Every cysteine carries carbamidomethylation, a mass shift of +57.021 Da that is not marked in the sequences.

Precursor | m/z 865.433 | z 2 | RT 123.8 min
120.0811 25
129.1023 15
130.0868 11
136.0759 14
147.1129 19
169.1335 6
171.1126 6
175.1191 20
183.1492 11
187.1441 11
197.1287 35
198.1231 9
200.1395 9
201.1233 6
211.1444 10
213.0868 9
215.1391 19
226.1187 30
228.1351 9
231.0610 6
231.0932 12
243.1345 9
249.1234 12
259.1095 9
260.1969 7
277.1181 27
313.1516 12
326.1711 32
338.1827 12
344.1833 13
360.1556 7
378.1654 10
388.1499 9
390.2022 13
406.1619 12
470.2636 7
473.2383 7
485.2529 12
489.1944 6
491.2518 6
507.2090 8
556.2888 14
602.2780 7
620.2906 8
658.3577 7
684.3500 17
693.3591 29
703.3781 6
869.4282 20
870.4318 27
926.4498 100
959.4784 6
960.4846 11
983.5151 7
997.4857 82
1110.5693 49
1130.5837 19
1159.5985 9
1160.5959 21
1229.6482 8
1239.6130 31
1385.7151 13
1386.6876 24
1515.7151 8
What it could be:
#1 LTEFELAGGQQAFYR, probability 99%
Modified residues: none
Formula: C79H116N20O24
Monoisotopic mass: 1728.8471 Da
Matched intensity: 65%
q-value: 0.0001
From protein: NADH dehydrogenase [ubiquinone] 1 alpha subcomplex subunit 9, mitochondrial (nduf-9, Q9N3H3)
Location: 369-383
Order taken from the database: L1-T2, G9-Q10
Fragment assignments:
- 175.1191: y1+
- 338.1827: y2+
- 485.2529: y3+
- 556.2888: y4+
- 684.3500: y5+
- 869.4282: y7+
- 926.4498: y8+
- 997.4857: y9+
- 1110.5693: y10+
- 1239.6130: y11+
- 1386.6876: y12+
- 1515.7151: y13+
- 215.1391: b2+
- 344.1833: b3+
- 491.2518: b4+
- 620.2906: b5+
- 197.1287: b2-H2O+
- 326.1711: b3-H2O+
- 473.2383: b4-H2O+
- 602.2780: b5-H2O+
- 187.1441: a2+
- 243.1345: int EL
- 249.1234: int EF-CO
- 259.1095: int EF-H2O
- 277.1181: int EF
- 360.1556: int TEF-H2O
- 378.1654: int TEF
- 388.1499: int EFE-H2O
- 390.2022: int FEL
- 406.1619: int EFE
- 507.2090: int TEFE
- 120.0811: F immonium
- 136.0759: Y immonium

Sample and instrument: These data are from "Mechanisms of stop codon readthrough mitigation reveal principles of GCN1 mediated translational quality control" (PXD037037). Species in the dataset: Caenorhabditis elegans and Homo sapiens. Proteins were digested with trypsin. Fragment spectra were generated by HCD and measured on Q Exactive HF.